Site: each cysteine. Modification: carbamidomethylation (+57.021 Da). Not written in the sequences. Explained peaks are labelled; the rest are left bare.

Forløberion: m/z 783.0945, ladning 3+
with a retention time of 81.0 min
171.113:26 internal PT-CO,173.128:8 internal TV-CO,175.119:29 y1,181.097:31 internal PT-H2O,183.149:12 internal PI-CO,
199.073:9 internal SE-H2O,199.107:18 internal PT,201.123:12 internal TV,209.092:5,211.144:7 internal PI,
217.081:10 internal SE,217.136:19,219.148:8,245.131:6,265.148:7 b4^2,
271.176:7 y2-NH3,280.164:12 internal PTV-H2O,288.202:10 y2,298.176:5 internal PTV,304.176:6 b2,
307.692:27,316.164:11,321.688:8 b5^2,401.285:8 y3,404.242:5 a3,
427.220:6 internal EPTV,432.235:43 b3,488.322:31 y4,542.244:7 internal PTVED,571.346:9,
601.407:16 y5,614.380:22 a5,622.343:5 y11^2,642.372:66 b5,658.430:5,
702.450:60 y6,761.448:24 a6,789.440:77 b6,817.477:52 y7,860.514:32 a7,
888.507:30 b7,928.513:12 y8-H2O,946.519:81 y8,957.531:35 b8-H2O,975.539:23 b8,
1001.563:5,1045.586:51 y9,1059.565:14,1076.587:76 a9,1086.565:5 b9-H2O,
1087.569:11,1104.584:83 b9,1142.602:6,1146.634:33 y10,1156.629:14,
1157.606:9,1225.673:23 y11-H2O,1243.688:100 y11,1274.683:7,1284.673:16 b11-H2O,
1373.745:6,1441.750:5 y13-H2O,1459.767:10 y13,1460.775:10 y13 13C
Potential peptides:
- RFQPIFVSEPTVEDTISILR, near certain
Molecular formula: C107H171N27O32 | Theoretical neutral mass: 2346.2583 Da | Matched intensity: 89% | Bonds covered: 18 of 19 | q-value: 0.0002 | Protein match: Chaperone protein ClpB (clpB, N0BHX2) | Protein positions: 333-352 | Neutral mass: 2346.262 Da

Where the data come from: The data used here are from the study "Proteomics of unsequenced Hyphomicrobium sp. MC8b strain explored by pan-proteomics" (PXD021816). The sample was obtained from Hyphomicrobium sp. MC8b. The enzyme used for digestion was trypsin. Acquired on Q Exactive HF.